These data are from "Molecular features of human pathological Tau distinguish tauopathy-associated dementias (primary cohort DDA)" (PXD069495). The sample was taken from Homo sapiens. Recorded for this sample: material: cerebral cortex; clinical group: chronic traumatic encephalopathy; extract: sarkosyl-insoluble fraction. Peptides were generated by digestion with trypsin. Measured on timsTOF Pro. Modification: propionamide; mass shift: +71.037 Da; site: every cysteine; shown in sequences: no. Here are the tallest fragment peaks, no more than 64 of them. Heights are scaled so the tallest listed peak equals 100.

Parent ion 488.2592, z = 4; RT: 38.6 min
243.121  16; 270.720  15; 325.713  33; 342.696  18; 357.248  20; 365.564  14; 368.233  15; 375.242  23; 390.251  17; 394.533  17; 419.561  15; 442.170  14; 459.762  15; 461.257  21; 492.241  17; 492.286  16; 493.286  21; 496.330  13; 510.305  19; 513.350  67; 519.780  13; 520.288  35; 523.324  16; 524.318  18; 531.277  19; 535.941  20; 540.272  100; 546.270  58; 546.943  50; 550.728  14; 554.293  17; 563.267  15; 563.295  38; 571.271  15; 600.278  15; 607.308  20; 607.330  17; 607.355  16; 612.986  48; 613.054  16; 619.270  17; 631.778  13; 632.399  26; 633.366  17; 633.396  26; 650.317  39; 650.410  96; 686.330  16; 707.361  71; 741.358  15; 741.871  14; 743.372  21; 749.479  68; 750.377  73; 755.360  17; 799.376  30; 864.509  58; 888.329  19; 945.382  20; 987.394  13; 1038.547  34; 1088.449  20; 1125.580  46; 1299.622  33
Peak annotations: 325.713 [y5²⁺], 357.248 [y3], 375.242 [y6²⁺], 496.330 [y4-NH3], 513.350 [y4], 519.780 [y8²⁺], 520.288 [b5-H2O], 546.270 [y13³⁺], 554.293 [y9-H2O²⁺], 563.295 [y9²⁺], 612.986 [y15³⁺], 633.366 [b6-H2O], 650.317 [y10²⁺], 650.410 [y5], 741.871 [y12-NH3²⁺], 749.479 [y6], 750.377 [y12²⁺], 864.509 [y7], 1038.547 [y8], 1125.580 [y9], 1299.622 [y10]
Best hit: LSLHSLCSCDVHRPLK (0.99)
Formula: C83H140N26O24S2
Calculated monoisotopic mass: 1948.9975 Da
Matched intensity: 48%
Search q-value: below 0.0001
Organism: Homo sapiens
Measured neutral mass: 1949.008 Da
Stretches of unproven order: S2-L3, S5-L6, P14-K16